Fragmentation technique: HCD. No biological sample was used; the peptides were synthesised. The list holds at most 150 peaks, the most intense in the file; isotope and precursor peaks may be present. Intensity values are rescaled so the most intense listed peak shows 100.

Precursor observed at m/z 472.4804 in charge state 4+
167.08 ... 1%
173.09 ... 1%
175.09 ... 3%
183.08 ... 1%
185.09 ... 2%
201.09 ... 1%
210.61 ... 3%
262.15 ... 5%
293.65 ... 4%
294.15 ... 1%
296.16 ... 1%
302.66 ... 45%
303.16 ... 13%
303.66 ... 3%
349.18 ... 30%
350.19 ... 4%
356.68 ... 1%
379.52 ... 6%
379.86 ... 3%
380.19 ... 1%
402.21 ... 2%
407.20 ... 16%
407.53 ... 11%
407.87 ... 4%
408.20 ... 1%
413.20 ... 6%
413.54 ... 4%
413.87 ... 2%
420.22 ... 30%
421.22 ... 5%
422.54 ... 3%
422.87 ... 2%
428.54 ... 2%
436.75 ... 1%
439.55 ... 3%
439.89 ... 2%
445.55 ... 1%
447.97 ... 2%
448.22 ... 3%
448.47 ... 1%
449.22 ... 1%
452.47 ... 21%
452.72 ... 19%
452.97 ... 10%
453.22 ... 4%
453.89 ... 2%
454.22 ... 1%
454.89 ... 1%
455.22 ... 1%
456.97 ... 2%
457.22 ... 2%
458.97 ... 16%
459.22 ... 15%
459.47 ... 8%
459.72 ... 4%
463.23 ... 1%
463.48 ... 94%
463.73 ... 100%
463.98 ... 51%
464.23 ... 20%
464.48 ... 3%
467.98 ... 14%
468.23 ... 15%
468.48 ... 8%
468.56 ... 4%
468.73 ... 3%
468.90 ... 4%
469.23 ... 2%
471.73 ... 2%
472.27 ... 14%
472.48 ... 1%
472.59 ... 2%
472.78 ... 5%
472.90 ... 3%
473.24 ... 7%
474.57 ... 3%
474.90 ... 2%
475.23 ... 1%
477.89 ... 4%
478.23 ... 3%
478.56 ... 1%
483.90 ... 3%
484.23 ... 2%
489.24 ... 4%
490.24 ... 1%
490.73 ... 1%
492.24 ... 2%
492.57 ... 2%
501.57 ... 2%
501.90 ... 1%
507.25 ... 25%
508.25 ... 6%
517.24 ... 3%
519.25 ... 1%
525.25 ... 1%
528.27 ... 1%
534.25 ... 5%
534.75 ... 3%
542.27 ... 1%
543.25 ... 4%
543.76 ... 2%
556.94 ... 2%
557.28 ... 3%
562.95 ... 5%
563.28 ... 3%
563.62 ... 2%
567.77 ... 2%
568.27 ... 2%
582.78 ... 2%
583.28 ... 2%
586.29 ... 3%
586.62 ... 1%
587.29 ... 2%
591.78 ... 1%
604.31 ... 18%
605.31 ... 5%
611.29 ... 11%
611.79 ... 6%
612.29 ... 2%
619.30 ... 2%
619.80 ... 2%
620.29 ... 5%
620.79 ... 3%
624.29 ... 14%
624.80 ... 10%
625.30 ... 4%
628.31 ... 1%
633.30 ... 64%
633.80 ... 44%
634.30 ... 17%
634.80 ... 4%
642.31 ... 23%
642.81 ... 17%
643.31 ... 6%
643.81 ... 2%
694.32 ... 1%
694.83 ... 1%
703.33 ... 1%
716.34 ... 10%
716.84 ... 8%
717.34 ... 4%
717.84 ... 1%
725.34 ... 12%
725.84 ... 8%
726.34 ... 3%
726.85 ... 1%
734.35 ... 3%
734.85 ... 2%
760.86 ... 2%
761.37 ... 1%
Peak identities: 262.15 = y2 +SR, 349.18 = y3 +S, 175.09 = y3++, 420.22 = y4 +A, 210.61 = y4++, 507.25 = y5 +S, 604.31 = y6 +P, 302.66 = y6++, 525.25 = y14+++, 562.95 = y15+++ +L, 201.09 = b2 +EA, 543.25 = b9++, 591.78 = b10++ +P, 642.31 = b11++ +T, 428.54 = b11+++, 734.35 = b13++ +PS, 402.21 = y4-H2O, 489.24 = y5-H2O, 586.29 = y6-H2O, 293.65 = y6-H2O++, 183.08 = b2-H2O, 296.16 = b3-H2O, 490.73 = b8-H2O++, 534.25 = b9-H2O++, 582.78 = b10-H2O++, 633.30 = b11-H2O++, 725.34 = b13-H2O++, 760.86 = b14-H2O++, 173.09 = a2, 467.98 = precursor-H2O++++, 468.23 = precursor-NH3++++, 472.48 = precursor++++, 167.08 = internal SP-H2O, 185.09 = internal SP, 294.15 = y6-H2O++ isotope, 303.16 = y6++ isotope, 303.66 = y6++ 2nd isotope, 350.19 = y3 isotope, 421.22 = y4 isotope, 468.48 = precursor-NH3++++ isotope, 468.73 = precursor-NH3++++ 2nd isotope, 490.24 = y5-H2O isotope, 508.25 = y5 isotope, 534.75 = b9-H2O++ isotope, 543.76 = b9++ isotope, 563.28 = y15+++ isotope, 563.62 = y15+++ 2nd isotope, 583.28 = b10-H2O++ isotope, 587.29 = y6-H2O isotope, 605.31 = y6 isotope, 633.80 = b11-H2O++ isotope, 634.30 = b11-H2O++ 2nd isotope, 634.80 = b11-H2O++ 3rd isotope, 642.81 = b11++ isotope, 643.31 = b11++ 2nd isotope, 643.81 = b11++ 3rd isotope, 725.84 = b13-H2O++ isotope, 726.34 = b13-H2O++ 2nd isotope, 726.85 = b13-H2O++ 3rd isotope, 734.85 = b13++ isotope, 761.37 = b14-H2O++ isotope
Candidate sequences:
- EALERFDHSPTPSASSR (confidence 0.99)
Theoretical neutral mass: 1885.8919 Da
Share of listed intensity explained: 45%
Precursor neutral mass: 1885.892 Da
Order taken from the database: E1-A2, E4-S9, S16-R17